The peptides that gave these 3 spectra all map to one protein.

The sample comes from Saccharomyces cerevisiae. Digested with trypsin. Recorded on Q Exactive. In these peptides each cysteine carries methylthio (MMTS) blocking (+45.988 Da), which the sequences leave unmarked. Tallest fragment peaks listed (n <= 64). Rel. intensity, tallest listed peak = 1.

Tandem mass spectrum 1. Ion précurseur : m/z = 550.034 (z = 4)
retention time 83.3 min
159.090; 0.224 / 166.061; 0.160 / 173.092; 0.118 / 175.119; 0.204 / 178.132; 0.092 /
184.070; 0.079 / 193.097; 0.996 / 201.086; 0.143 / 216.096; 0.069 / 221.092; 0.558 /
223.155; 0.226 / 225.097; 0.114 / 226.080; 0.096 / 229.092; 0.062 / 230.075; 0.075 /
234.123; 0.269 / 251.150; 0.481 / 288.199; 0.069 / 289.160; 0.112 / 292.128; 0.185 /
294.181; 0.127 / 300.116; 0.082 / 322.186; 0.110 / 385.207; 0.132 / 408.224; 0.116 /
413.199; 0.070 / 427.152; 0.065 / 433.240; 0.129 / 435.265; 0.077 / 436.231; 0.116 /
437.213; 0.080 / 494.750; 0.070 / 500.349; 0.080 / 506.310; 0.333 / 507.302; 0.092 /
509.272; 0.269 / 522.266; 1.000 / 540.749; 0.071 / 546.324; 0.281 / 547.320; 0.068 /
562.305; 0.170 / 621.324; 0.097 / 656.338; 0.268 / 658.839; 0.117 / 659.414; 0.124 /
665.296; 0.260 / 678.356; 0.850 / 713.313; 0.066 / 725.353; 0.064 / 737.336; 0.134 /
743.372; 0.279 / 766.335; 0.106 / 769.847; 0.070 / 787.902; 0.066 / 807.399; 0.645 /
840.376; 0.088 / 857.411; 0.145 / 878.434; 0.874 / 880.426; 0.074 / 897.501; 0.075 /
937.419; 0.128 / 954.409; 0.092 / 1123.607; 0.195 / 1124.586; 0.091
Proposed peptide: LHGEWNLSHPETHIINTAK - secure, 99%
What each peak is:
- W immonium, 159.090
- a2, 223.155
- b2, 251.150
- y4, 433.240
- b4, 437.213
- y5, 546.324
- y10^2, 562.305
- y6, 659.414
- b6, 737.336
- b13^2, 769.847
- y8, 897.501
- y10, 1123.607

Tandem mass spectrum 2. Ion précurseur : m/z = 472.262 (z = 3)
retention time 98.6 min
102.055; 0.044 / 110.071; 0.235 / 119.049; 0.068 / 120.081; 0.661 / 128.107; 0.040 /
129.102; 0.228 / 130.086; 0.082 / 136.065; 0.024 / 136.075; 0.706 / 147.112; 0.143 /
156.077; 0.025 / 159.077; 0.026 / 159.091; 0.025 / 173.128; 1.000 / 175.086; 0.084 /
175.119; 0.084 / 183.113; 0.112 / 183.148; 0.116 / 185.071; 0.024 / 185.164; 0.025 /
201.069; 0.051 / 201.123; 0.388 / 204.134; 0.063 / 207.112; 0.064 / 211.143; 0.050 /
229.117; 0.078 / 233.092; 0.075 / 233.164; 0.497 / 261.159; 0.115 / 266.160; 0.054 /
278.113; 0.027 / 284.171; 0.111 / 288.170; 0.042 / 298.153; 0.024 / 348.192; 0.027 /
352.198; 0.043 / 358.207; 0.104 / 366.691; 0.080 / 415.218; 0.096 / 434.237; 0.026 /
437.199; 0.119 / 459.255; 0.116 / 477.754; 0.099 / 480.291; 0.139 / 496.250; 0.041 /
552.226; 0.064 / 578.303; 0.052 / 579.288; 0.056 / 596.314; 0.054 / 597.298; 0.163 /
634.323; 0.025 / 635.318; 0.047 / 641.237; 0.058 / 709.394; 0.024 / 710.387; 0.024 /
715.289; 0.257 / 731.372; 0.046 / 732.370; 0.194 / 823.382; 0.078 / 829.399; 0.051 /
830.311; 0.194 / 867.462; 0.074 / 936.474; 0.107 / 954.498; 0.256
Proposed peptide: SLFISSALHTPNK - secure, 99%
What each peak is:
- H immonium, 110.071
- F immonium, 120.081
- y1-18, 129.102
- y1-17, 130.086
- y1, 147.112
- internal-SA, 159.077
- a2, 173.128
- b2-18, 183.113
- b2, 201.123
- y2, 261.159
- b3, 348.192
- internal-LHT, 352.198
- y3, 358.207
- y8^2, 434.237
- y4, 459.255
- y9^2, 477.754
- y5-18, 578.303
- y5-17, 579.288
- y5, 596.314
- y6, 709.394
- y8, 867.462
- y9, 954.498
Further peaks fit a co-eluting peptide: LDYDCLR (2+, m/z 472.20): y1 175.119, b2 229.117, y3 437.199, y4 552.226, y5 715.289, y6 830.311

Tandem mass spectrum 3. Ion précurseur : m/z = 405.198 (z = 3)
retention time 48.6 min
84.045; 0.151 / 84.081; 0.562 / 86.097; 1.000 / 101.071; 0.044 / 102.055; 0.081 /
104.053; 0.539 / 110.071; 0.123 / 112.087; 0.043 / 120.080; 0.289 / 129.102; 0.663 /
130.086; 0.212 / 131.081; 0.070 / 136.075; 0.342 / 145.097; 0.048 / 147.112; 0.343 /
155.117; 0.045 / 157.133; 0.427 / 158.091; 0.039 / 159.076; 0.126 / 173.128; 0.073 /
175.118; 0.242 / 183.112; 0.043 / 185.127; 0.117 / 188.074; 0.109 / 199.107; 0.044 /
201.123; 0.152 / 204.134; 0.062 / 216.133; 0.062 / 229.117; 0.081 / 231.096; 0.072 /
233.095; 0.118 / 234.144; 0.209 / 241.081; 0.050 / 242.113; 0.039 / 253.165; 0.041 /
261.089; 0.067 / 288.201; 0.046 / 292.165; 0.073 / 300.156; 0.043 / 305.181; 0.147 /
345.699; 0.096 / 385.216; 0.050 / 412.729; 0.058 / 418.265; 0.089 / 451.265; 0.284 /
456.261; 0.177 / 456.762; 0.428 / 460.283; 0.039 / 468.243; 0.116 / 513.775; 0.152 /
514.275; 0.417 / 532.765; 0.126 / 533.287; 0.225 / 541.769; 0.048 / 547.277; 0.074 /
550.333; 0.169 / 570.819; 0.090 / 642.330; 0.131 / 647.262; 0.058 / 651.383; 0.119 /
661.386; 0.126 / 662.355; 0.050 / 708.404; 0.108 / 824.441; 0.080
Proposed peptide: MEEYKDLASK - secure, 99%
What each peak is:
- E-18 immonium, 84.045
- K-17 immonium, 84.081
- L/I immonium, 86.097
- E immonium, 102.055
- M immonium, 104.053
- y1-18, 129.102
- y1-17, 130.086
- Y immonium, 136.075
- y1, 147.112
- y4-17^2, 201.123
- y2-18, 216.133
- a2, 233.095
- y2, 234.144
- b2, 261.089
- internal-DLA, 300.156
- y3, 305.181
- y7^2, 412.729
- y4, 418.265
- y8-18^2, 468.243
- y9-18^2, 532.765
- y5, 533.287
- y9^2, 541.769
- y6, 661.386
- y7, 824.441

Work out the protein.
UBA domain-containing protein RUP1 (RUP1, Q12242).

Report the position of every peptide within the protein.
SLFISSALHTPNK (308-320), MEEYKDLASK (500-509), LHGEWNLSHPETHIINTAK (510-528).

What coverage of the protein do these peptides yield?
Of the 671 residues in the protein, the peptides cover 42, or 6%.